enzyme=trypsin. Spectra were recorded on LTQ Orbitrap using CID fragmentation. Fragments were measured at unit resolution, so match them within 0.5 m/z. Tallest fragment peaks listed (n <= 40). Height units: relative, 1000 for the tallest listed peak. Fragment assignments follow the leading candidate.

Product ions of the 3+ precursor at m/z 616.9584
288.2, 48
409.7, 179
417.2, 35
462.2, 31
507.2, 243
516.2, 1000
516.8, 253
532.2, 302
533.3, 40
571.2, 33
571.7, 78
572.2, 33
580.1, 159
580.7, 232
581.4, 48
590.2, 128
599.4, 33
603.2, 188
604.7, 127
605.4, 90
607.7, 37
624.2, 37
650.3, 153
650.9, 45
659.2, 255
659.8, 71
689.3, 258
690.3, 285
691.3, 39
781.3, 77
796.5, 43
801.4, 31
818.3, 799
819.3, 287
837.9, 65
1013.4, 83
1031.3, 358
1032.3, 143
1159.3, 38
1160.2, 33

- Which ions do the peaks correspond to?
  288.2 (y2 +LR); 417.2 (y3 +E); 532.2 (y4 +D); 603.2 (y5 +A); 690.3 (y6 +S); 819.3 (y7 +E); 1031.3 (y9 +PD); 462.2 (b4); 590.2 (b5 +Q); 689.3 (b6 +V); 818.3 (b7 +E); 409.7 (b7++); 1159.3 (b10 +PDE); 580.1 (b10++); 624.2 (b11++ +S); 659.2 (b12++ +A); 781.3 (b14++ +DE); 837.9 (b15++ +L); 571.2 (b10-H2O++); 650.3 (b12-H2O++); 516.2 (y9++ or b9++); 1013.4 (y9-H2O or b9-NH3); 533.3 (y4 iso1); 691.3 (y6 iso1); 1032.3 (y9 iso1); 1160.2 (b10 iso1)

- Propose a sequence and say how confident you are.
  KFDAQVEPDESADELR
Confidence in the match: near certain, 99%

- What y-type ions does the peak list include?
  y2, y3, y4, y5, y6, y7 and y9.

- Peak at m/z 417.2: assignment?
  Ion y3 is the peak at m/z 417.2: the last 3 residues (ELR), charge 1+.

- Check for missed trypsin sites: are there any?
  Yes; the enzyme missed 1, after K1.

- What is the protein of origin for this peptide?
  Uncharacterized protein (VNG_0207H, Q9HSI9, Halobacterium salinarum), residues 19 to 34.